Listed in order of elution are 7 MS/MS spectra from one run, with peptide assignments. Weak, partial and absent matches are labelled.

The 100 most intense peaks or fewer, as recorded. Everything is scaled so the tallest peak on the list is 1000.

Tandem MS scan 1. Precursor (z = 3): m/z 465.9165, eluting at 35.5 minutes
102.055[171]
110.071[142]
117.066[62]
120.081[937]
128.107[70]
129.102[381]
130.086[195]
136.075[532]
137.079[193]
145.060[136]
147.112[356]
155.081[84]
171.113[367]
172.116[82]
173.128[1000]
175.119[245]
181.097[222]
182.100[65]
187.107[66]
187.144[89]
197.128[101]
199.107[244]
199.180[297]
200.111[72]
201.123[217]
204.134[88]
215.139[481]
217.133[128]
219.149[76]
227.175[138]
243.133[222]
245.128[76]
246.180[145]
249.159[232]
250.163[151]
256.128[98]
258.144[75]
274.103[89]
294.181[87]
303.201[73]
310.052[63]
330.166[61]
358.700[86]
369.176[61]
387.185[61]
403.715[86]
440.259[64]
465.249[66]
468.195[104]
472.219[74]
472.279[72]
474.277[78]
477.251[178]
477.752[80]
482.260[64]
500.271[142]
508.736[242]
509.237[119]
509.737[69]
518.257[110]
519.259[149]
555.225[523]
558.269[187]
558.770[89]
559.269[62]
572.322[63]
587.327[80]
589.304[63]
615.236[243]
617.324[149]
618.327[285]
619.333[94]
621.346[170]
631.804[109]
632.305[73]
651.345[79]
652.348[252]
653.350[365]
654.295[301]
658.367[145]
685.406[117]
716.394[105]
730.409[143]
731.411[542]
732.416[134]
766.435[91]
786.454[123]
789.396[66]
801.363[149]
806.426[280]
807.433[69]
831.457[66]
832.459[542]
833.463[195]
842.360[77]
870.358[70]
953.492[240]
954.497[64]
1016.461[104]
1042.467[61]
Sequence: SIEIFGQFNGRK (prob. 0.99)
Explained intensity: 27%
Assignments:
m/z 102.055: Imm-E
m/z 120.081: Imm-F
m/z 129.102: y1-H2O
m/z 130.086: y1-NH3
m/z 147.112: y1
m/z 173.128: a2
m/z 201.123: b2
m/z 330.166: b3
m/z 403.715: y7²⁺
m/z 474.277: y4
m/z 477.251: y8²⁺
m/z 477.752: y8²⁺+i
m/z 589.304: y10-H2O²⁺
m/z 621.346: y5
m/z 789.396: y7-NH3
m/z 806.426: y7
m/z 807.433: y7+i
m/z 953.492: y8
m/z 954.497: y8+i

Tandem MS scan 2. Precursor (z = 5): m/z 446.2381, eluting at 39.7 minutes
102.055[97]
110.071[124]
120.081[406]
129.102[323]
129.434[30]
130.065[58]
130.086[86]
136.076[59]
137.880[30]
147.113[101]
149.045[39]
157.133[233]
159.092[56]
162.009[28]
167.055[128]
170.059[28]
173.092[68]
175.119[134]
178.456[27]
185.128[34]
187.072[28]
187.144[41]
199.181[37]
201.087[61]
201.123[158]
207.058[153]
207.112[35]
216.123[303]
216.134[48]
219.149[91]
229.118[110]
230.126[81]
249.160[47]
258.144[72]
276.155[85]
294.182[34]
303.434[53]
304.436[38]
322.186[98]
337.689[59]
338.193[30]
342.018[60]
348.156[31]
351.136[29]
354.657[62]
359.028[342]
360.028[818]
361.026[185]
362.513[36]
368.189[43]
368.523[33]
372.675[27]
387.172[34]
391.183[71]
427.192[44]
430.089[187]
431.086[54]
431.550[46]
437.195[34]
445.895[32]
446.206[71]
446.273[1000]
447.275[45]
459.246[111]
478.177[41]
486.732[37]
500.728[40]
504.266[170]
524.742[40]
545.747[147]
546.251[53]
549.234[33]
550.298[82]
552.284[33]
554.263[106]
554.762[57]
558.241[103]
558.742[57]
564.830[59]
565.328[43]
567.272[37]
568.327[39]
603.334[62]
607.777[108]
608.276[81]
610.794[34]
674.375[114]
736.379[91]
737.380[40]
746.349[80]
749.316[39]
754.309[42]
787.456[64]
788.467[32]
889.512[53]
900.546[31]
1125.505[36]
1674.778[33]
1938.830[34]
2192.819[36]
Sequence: VESDREHFVDLLLSKHFR (prob. 0.99)
Explained intensity: 21%
Assignments:
m/z 102.055: Imm-E
m/z 110.071: Imm-H
m/z 120.081: Imm-F
m/z 175.119: y1
m/z 201.123: a2
m/z 229.118: b2
m/z 230.126: y3²⁺
m/z 322.186: y2
m/z 337.689: y5²⁺
m/z 338.193: y5²⁺+i
m/z 427.192: b7²⁺
m/z 459.246: y3
m/z 500.728: b8²⁺
m/z 564.830: y9²⁺
m/z 565.328: y9²⁺+i
m/z 607.777: b10²⁺
m/z 608.276: b10²⁺+i
m/z 674.375: y5
m/z 787.456: y6
m/z 900.546: y7

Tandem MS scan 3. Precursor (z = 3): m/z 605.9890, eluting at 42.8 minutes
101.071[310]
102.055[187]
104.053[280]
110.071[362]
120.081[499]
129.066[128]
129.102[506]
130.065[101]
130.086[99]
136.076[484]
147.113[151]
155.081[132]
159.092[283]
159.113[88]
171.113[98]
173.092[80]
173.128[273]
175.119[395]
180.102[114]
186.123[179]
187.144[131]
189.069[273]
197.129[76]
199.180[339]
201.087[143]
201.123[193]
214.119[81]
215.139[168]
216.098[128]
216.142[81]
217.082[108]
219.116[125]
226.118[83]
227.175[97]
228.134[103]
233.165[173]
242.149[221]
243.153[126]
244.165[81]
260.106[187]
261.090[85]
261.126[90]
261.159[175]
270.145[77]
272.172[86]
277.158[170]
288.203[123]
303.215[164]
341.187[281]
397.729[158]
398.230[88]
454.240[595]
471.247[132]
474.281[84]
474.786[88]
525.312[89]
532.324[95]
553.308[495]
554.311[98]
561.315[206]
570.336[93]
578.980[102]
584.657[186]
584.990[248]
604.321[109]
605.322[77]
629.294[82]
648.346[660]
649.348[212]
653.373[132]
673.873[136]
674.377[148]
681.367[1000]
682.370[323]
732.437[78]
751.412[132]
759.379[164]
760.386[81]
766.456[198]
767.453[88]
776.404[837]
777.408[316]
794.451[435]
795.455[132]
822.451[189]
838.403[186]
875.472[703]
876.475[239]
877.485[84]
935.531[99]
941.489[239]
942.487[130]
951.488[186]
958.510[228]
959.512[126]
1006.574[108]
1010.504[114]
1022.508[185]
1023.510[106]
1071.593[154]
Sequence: RAPEVQLM[Oxidation]VQSSWLR (prob. 0.99)
Explained intensity: 58%
Assignments:
m/z 101.071: Imm-Q
m/z 102.055: Imm-E
m/z 104.053: Imm-M
m/z 159.092: Imm-W
m/z 175.119: y1
m/z 216.098: int QS
m/z 228.134: int VQ
m/z 242.149: int QL
m/z 261.126: int LM[Oxidation]
m/z 277.158: b5²⁺
m/z 288.203: y2
m/z 341.187: b6²⁺
m/z 397.729: b7²⁺
m/z 398.230: b7²⁺+i
m/z 454.240: b4
m/z 471.247: b8²⁺
m/z 474.281: y3
m/z 525.312: a5
m/z 553.308: b5
m/z 554.311: b5+i
m/z 561.315: y4
m/z 584.657: precursor-CH4SO³⁺
m/z 584.990: precursor-CH4SO³⁺+i
m/z 648.346: y5
m/z 649.348: y5+i
m/z 653.373: a6
m/z 681.367: b6
m/z 682.370: b6+i
m/z 759.379: y6-NH3
m/z 760.386: y6-NH3+i
m/z 766.456: a7
m/z 767.453: a7+i
m/z 776.404: y6
m/z 777.408: y6+i
m/z 794.451: b7
m/z 795.455: b7+i
m/z 875.472: y7
m/z 876.475: y7+i
m/z 877.485: b8-CH4SO
m/z 941.489: b8
m/z 942.487: b8+i
m/z 958.510: y8-CH4SO
m/z 959.512: y8-CH4SO+i
m/z 1022.508: y8
m/z 1023.510: y8+i
m/z 1071.593: y9-CH4SO

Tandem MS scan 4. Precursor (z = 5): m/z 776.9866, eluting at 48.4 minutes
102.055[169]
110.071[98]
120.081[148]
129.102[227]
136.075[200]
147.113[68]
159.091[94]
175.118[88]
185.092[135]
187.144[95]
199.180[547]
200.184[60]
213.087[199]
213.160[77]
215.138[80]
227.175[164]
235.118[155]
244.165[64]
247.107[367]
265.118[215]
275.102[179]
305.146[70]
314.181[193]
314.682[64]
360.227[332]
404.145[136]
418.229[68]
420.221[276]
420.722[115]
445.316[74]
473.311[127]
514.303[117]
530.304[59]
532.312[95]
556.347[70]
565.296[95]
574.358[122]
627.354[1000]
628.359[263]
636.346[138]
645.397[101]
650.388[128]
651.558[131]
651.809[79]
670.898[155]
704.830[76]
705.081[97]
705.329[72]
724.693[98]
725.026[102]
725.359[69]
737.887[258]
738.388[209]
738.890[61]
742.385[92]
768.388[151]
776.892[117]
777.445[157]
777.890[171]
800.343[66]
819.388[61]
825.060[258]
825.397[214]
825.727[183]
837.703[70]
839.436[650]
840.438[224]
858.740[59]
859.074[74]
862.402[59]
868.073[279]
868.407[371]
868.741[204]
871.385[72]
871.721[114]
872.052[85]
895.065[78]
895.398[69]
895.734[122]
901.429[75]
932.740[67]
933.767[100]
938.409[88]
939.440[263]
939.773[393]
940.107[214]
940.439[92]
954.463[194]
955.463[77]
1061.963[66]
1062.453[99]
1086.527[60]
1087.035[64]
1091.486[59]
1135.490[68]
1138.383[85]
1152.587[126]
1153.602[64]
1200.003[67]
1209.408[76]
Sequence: ILPSVSHKPFEFIDQGHITHNWDEVDPDPNQLR (prob. 0.60)
Assignments:
m/z 102.055: Imm-E
m/z 110.071: Imm-H
m/z 120.081: Imm-F
m/z 159.091: Imm-W
m/z 175.118: y1
m/z 199.180: a2
m/z 200.184: a2+i
m/z 227.175: b2
m/z 314.181: y5²⁺
m/z 314.682: y5²⁺+i
m/z 420.221: y7²⁺
m/z 420.722: y7²⁺+i
m/z 530.304: y4
m/z 627.354: y5
m/z 628.359: y5+i
m/z 636.346: int PSVSHK
m/z 742.385: y6
m/z 839.436: y7
m/z 840.438: y7+i
m/z 954.463: y8
m/z 955.463: y8+i

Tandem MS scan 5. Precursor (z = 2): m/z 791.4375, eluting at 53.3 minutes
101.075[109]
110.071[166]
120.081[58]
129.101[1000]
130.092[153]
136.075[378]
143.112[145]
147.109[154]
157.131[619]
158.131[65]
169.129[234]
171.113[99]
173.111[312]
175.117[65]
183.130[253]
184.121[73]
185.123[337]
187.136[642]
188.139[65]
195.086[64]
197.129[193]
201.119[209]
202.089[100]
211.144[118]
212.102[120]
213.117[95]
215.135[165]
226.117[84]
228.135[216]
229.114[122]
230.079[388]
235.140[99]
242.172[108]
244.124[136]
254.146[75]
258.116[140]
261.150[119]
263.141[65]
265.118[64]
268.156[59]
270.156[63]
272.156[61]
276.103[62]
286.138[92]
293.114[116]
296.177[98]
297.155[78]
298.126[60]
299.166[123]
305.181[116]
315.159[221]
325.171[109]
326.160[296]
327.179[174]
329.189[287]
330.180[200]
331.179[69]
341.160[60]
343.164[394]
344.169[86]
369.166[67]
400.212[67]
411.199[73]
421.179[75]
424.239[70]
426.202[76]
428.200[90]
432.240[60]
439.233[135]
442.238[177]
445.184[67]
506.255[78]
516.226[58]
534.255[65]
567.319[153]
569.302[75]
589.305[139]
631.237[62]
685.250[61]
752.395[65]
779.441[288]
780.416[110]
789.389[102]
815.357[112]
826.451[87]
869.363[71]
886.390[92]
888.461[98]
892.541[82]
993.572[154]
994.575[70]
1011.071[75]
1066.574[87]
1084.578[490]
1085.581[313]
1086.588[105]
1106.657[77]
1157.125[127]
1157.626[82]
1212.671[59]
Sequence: SLSGMLTLPLHVGEK (prob. 0.90)
Explained intensity: 14%
Assignments:
m/z 110.071: Imm-H
m/z 129.101: y1-H2O
m/z 432.240: y4
m/z 569.302: y5
m/z 589.305: b6
m/z 779.441: y7
m/z 892.541: y8
m/z 993.572: y9
m/z 994.575: y9+i
m/z 1106.657: y10
Looks chimeric with: AISNNEADAVTLDGGLVYEAGLKPNNLKPVVAEFHGTK (5+, m/z 791.21): y3 305.181, y4 442.238, y7 789.389, b8 815.357, b9 886.390, y8 888.461, y10 1084.578, y11 1212.671

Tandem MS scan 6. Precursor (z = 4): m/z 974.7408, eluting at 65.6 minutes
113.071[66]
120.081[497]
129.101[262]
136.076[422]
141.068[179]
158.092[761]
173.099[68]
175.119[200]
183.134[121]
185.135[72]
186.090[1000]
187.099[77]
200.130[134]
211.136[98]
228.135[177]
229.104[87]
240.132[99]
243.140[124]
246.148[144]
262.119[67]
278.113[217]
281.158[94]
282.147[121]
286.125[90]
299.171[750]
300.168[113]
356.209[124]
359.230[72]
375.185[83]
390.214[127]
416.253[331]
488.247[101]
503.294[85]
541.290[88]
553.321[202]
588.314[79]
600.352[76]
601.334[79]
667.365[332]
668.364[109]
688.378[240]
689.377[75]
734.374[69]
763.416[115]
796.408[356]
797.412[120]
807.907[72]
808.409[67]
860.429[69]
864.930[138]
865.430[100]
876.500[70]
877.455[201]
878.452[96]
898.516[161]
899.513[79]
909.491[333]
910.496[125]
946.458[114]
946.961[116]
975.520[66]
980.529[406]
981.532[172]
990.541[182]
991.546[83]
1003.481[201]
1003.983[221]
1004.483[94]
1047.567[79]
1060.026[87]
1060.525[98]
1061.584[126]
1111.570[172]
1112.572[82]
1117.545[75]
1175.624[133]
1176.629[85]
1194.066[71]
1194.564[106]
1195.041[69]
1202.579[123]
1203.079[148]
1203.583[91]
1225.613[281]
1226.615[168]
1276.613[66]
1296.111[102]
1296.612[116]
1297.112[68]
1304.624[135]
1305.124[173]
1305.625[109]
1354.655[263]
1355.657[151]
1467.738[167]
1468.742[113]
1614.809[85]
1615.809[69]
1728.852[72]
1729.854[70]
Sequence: NAIGGKFPLYNLGFGNNLNYNFLENMALENHGLAR (prob. 0.99)
Explained intensity: 76%
Assignments:
m/z 120.081: Imm-F
m/z 136.076: Imm-Y
m/z 158.092: a2
m/z 175.119: y1
m/z 186.090: b2
m/z 228.135: int NL
m/z 262.119: int NF
m/z 278.113: int YN
m/z 281.158: b3-H2O
m/z 282.147: b3-NH3
m/z 299.171: b3
m/z 390.214: int GGKF
m/z 488.247: int PLYN
m/z 553.321: y5
m/z 588.314: b11²⁺
m/z 601.334: int PLYNL
m/z 667.365: y6
m/z 668.364: y6+i
m/z 688.378: b7
m/z 689.377: b7+i
m/z 734.374: y13²⁺
m/z 796.408: y7
m/z 797.412: y7+i
m/z 807.907: y14²⁺
m/z 808.409: y14²⁺+i
m/z 864.930: y15²⁺
m/z 865.430: y15²⁺+i
m/z 898.516: b9
m/z 899.513: b9+i
m/z 909.491: y8
m/z 910.496: y8+i
m/z 946.458: y16²⁺
m/z 946.961: y16²⁺+i
m/z 980.529: y9
m/z 981.532: y9+i
m/z 1003.481: y17²⁺
m/z 1003.983: y17²⁺+i
m/z 1004.483: y17²⁺+2i
m/z 1060.026: y18²⁺
m/z 1060.525: y18²⁺+i
m/z 1061.584: b10
m/z 1111.570: y10
m/z 1112.572: y10+i
m/z 1175.624: b11
m/z 1176.629: b11+i
m/z 1194.066: y21-NH3²⁺
m/z 1194.564: y21-NH3²⁺+i
m/z 1202.579: y21²⁺
m/z 1203.079: y21²⁺+i
m/z 1203.583: y21²⁺+2i
m/z 1225.613: y11
m/z 1226.615: y11+i
m/z 1296.111: y23-NH3²⁺
m/z 1296.612: y23-NH3²⁺+i
m/z 1297.112: y23-NH3²⁺+2i
m/z 1304.624: y23²⁺
m/z 1305.124: y23²⁺+i
m/z 1305.625: y23²⁺+2i
m/z 1354.655: y12
m/z 1355.657: y12+i
m/z 1467.738: y13
m/z 1468.742: y13+i
m/z 1614.809: y14
m/z 1615.809: y14+i
m/z 1728.852: y15
m/z 1729.854: y15+i

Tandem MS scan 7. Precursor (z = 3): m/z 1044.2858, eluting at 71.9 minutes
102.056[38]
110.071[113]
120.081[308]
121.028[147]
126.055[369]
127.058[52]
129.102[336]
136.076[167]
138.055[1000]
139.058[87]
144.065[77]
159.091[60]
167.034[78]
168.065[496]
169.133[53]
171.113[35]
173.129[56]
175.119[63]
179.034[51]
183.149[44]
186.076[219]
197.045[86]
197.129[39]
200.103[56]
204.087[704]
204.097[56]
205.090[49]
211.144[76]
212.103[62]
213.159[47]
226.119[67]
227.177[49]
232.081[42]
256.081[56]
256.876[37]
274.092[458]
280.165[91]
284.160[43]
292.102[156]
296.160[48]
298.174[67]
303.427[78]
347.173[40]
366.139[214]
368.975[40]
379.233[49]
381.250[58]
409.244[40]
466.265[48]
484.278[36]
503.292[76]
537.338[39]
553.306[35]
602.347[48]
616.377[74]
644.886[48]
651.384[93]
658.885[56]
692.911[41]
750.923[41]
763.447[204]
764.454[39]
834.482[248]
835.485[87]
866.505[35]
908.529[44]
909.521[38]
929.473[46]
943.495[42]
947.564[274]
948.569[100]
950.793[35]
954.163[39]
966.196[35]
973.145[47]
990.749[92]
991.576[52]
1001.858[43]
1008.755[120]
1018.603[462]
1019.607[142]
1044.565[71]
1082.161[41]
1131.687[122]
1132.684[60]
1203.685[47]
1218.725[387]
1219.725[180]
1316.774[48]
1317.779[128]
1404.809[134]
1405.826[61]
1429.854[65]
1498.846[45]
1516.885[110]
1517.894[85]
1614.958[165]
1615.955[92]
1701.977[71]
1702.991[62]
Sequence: [Gln->pyro-Glu]-QLALKNPNKNVILSPLSVSIALAFLSLGAR (prob. 0.99)
Explained intensity: 39%
Assignments:
m/z 120.081: Imm-F
m/z 175.119: y1
m/z 197.129: a2
m/z 280.165: int LSP-H2O
m/z 296.160: b3
m/z 298.174: int LSP
m/z 381.250: a4
m/z 409.244: b4
m/z 484.278: int PLSVS
m/z 503.292: y5
m/z 537.338: b5
m/z 553.306: int PNKNV
m/z 602.347: b11²⁺
m/z 616.377: y6
m/z 651.384: b6
m/z 658.885: b12²⁺
m/z 763.447: y7
m/z 764.454: y7+i
m/z 834.482: y8
m/z 835.485: y8+i
m/z 947.564: y9
m/z 948.569: y9+i
m/z 991.576: b19-H2O²⁺
m/z 1018.603: y10
m/z 1019.607: y10+i
m/z 1131.687: y11
m/z 1132.684: y11+i
m/z 1203.685: b11
m/z 1218.725: y12
m/z 1219.725: y12+i
m/z 1316.774: b12
m/z 1317.779: y13
m/z 1404.809: y14
m/z 1429.854: b13
m/z 1516.885: b14
m/z 1517.894: b14+i
m/z 1614.958: y16
m/z 1615.955: y16+i
m/z 1701.977: y17
m/z 1702.991: y17+i

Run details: Proteolytic enzyme: trypsin. Source instrument: Q Exactive HF-X.